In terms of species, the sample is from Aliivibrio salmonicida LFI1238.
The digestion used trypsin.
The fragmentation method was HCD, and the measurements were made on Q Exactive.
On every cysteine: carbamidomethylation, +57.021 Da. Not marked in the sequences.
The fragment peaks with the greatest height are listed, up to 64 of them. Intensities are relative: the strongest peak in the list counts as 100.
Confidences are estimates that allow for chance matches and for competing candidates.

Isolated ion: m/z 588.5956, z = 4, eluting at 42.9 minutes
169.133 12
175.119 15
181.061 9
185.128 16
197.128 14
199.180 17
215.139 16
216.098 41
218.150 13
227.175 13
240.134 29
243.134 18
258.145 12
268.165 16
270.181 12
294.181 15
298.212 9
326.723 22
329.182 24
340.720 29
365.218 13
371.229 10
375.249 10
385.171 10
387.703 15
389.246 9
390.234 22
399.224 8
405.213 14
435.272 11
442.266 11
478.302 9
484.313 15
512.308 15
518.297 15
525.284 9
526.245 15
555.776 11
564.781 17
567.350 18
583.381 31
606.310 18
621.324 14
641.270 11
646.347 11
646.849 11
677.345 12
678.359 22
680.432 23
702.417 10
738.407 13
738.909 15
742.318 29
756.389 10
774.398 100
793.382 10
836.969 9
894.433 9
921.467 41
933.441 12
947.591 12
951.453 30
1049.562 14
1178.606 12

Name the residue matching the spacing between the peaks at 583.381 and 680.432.
Spacing 97.051 -> proline (P), residue mass 97.053.

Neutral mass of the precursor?
Neutral mass = 4 × (m/z − 1.00728) = 2350.353 Da.

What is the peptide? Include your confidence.
1. VKELLPPVAILEKFPATDTAAK (confidence 99%)

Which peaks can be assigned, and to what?
218.150 (y2) | 268.165 (internal PVA) | 294.181 (internal PPV) | 298.212 (internal AIL) | 340.720 (b6(2+)) | 365.218 (internal PPVA) | 371.229 (internal KEL) | 385.171 (internal PATD) | 387.703 (y8(2+)) | 389.246 (b7(2+)) | 390.234 (y4) | 405.213 (internal EKF) | 478.302 (internal PPVAI) | 484.313 (internal KELL) | 518.297 (internal LEKF) | 525.284 (y10(2+)) | 583.381 (b5) | 606.310 (y6) | 646.347 (y12(2+)) | 646.849 (y12(2+) 13C) | 677.345 (y7) | 680.432 (b6) | 738.407 (y14(2+)) | 738.909 (y14(2+) 13C) | 756.389 (y8-18) | 774.398 (y8) | 921.467 (y9) | 947.591 (b9) | 1049.562 (y10) | 1178.606 (y11)
Looks chimeric with: SQLLQQLGTDNEFIR, 3+, precursor 587.98. Ions: 175.119 (y1) | 216.098 (b2) | 329.182 (b3) | 435.272 (y3) | 442.266 (b4) | 678.359 (y5) | 793.382 (y6) | 894.433 (y7) | 951.453 (y8)